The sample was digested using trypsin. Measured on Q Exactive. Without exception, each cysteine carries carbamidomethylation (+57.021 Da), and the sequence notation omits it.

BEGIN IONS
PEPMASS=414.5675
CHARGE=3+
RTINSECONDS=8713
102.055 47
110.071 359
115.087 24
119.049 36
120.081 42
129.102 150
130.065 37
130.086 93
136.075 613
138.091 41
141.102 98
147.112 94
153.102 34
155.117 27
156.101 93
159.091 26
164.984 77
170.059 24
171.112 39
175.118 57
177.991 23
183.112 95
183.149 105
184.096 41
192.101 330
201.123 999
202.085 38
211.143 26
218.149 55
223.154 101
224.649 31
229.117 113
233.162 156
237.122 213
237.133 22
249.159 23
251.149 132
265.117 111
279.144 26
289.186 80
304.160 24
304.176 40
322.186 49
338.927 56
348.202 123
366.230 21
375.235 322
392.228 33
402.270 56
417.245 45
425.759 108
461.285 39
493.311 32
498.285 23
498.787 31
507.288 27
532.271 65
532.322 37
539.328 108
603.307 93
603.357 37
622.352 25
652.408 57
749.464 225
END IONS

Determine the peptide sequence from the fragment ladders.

Precursor m/z = 414.5675, charge = 3+, neutral mass = 1240.681 Da.

y ladder, read from the C-terminal end, beginning with water plus a proton (19.018):
y1 147.112: +128.094 = K
y2 218.149: +71.037 = A
y3 289.186: +71.037 = A
y4 402.270: +113.084 = L/I
y5 539.328: +137.058 = H
y6 652.408: +113.080 = L/I
y7 749.464: +97.056 = P
Spacing between the final y ion and MH+: 492.22 = a gap, not read here

So far the sequence reads <gap 492.22>PLHLAAK, with masses in place of the unread parts. L stands for leucine or isoleucine, which have the same mass.

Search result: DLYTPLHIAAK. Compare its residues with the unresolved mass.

- DLYT: calculated 492.222, observed 492.22
Its calculated mass is 1240.682 Da, and the precursor gives 1240.681.

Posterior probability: 0.99
Identified fragments: Imm-H = 110.071, y1-H2O = 129.102, y1-NH3 = 130.086, Imm-Y = 136.075, y1 = 147.112, internal PL-CO = 183.149, a2 = 201.123, internal PL = 211.143, y2 = 218.149, internal LH-CO = 223.154, b2 = 229.117, internal YT-CO = 237.122, internal LH = 251.149, internal YT = 265.117, y3 = 289.186, internal HIA = 322.186, internal PLH = 348.202, y7++ = 375.235, y4 = 402.270, y8-NH3++ = 417.245, y8++ = 425.759, internal PLHI = 461.285, y9-H2O++ = 498.285, y9++ = 507.288, internal PLHIA = 532.322, y5 = 539.328, internal PLHIAA = 603.357, y6 = 652.408, y7 = 749.464